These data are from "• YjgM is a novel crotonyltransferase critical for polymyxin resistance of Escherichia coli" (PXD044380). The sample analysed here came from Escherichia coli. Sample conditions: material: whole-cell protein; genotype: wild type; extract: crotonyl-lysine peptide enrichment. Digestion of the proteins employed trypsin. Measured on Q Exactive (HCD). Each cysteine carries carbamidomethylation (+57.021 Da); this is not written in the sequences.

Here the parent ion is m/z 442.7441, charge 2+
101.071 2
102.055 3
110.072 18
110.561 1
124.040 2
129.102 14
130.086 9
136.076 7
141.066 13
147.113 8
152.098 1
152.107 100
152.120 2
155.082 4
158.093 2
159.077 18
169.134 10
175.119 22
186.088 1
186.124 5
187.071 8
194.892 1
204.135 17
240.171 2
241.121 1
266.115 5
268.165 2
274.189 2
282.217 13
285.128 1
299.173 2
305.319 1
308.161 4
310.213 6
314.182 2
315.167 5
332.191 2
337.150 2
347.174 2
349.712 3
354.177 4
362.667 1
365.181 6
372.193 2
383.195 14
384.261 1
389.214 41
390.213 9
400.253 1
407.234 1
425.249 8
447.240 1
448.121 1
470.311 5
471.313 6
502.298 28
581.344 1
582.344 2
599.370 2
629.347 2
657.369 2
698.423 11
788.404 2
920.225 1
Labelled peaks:
389.21 → y4
502.30 → y5
159.08 → a2
204.14 → y2
383.20 → b3
129.10 → y1-H2O
698.42 → y6
130.09 → y1-NH3
147.11 → y1
187.07 → b2
365.18 → b3-H2O
186.12 → y2-H2O
315.17 → y3-NH3
102.06 → imm. E
349.71 → y6 2+
101.07 → imm. Q
314.18 → y3-H2O
299.17 → int(IGQ)
332.19 → y3
Peptide: GEK(cr)IGQGK (confidence 0.99)
Elemental formula: C38H65N11O13; Theoretical neutral mass: 883.4763 Da; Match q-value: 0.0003; From protein: Protein RecA (recA, P0A7G8); Residues: 296-303; Taxon: Escherichia coli; Order taken from the database: G1-E2